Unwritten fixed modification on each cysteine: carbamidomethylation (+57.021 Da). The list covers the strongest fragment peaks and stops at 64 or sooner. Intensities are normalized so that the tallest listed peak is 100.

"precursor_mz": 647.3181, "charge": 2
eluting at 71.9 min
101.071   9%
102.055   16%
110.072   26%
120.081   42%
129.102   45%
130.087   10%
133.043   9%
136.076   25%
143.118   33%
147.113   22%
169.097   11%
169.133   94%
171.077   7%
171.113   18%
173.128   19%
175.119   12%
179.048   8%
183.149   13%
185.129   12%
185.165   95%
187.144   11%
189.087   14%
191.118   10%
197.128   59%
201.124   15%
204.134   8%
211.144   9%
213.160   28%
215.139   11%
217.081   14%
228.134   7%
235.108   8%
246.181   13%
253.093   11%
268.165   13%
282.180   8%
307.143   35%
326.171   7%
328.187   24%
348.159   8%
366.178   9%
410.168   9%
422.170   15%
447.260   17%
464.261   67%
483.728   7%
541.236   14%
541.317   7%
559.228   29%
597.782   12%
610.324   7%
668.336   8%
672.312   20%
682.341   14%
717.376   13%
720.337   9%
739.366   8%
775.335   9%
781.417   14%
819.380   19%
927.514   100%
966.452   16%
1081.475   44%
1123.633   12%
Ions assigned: y1 at 147.113, y2 at 307.143, y3 at 422.170, y4 at 559.228, y5 at 672.312, y6 at 819.380, y7 at 966.452, y7 2+ at 483.728, y8 at 1081.475, y8 2+ at 541.236, y9 2+ at 597.782, b2 at 213.160, b3 at 328.187, y1-H2O at 129.102, y1-NH3 at 130.087, a2 at 185.165, int(LHD) at 366.178, int(DFF) at 410.168, Imm-H at 110.072, Imm-F at 120.081, Imm-C(cam) at 133.043
Proposed peptides: {"VLDFFLHDCK": "99%"}
Mods: only the fixed ones
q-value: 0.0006
From protein: ornithine carbamoyltransferase (GL50803_0010311, E2RTT6)
Residues: 316-325
Taxon: Giardia intestinalis
Observed mass: 1292.622 Da
Termini: one end was not made by the enzyme

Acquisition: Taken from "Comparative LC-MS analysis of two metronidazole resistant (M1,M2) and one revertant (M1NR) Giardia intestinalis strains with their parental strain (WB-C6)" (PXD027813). Sample from Giardia lamblia ATCC 50803. Proteomic comparison of two UV-mutagenesis-derived, in vitro selected metronidazole-resistant Giardia intestinalis lines (M1, M2) and a spontaneous sensitive revertant (M1NR) with their parental line WB-C6, to find changes underlying metronidazole resistance. Four replicates per line were grown without metronidazole; M1 was also grown with 20 µM metronidazole. Proteins were digested with trypsin. Acquired on Q Exactive Plus with HCD.